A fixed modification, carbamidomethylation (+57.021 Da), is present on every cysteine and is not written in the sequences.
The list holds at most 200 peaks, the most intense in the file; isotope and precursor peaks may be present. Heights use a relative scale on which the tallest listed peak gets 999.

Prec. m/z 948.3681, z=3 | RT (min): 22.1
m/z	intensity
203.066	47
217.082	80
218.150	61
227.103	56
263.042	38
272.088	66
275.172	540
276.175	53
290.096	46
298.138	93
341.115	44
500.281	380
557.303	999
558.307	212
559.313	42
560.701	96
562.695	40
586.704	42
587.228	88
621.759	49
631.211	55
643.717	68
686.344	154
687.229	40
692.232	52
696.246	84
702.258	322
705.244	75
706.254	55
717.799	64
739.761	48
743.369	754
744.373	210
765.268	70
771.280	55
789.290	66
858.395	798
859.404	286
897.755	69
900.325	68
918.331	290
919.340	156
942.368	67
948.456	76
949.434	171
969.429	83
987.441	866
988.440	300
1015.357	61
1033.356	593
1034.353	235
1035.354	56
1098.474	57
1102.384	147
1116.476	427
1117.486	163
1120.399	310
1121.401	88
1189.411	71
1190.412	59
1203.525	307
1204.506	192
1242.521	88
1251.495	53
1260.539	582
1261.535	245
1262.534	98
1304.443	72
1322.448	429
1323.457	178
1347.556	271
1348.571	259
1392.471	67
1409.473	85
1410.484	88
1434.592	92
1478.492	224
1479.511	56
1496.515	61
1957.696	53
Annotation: 218.15 -> y2; 275.17 -> y3; 500.28 -> y5; 557.30 -> y6; 686.34 -> y7; 743.37 -> y8; 858.40 -> y9; 987.44 -> y10; 1116.48 -> y11; 1203.53 -> y12; 1260.54 -> y13; 1347.56 -> y14; 1434.59 -> y15; 717.80 -> y15++; 298.14 -> b3; 587.23 -> b6; 702.26 -> b7; 789.29 -> b8; 918.33 -> b9; 1033.36 -> b10; 1120.40 -> b11; 1322.45 -> b13; 1409.47 -> b14; 1496.52 -> b15; 969.43 -> y10-H2O; 1098.47 -> y11-H2O; 1242.52 -> y13-H2O; 621.76 -> y13-H2O++; 771.28 -> b8-H2O; 900.33 -> b9-H2O; 1015.36 -> b10-H2O; 1102.38 -> b11-H2O; 1189.41 -> b12-H2O; 1304.44 -> b13-H2O; 1478.49 -> b15-H2O; 942.37 -> precursor-H2O+++; 203.07 -> internal-SD; 217.08 -> internal-ES; 227.10 -> internal-PE; 272.09 -> internal-SSD-H2O; 290.10 -> internal-SSD; 276.18 -> y3 M+1; 558.31 -> y6 M+1; 559.31 -> y6 M+2; 744.37 -> y8 M+1; 859.40 -> y9 M+1; 919.34 -> b9 M+1; 988.44 -> y10 M+1; 1034.35 -> b10 M+1; 1035.35 -> b10 M+2; 1117.49 -> y11 M+1; 1121.40 -> b11 M+1; 1190.41 -> b12-H2O M+1; 1261.54 -> y13 M+1; 1262.53 -> y13 M+2; 1323.46 -> b13 M+1; 1410.48 -> b14 M+1
Best hit: APESSDDSEDSSDSSSGSEEDGEGPQGAK [strong]
Chemical formula: C107H163N31O60
Share of listed intensity explained: 87%
Bond coverage: 21 of 28
Protein match: Treacle protein (TCOF1, Q13428)
Stretches of unproven order: A1-E3, S4-D6, S12-D13, P25-Q26, A28-K29

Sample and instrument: Material from Homo sapiens was analysed. Sample details: strain: HEK293T; material: cells. For digestion, trypsin was used. For these spectra the fragmentation method was HCD.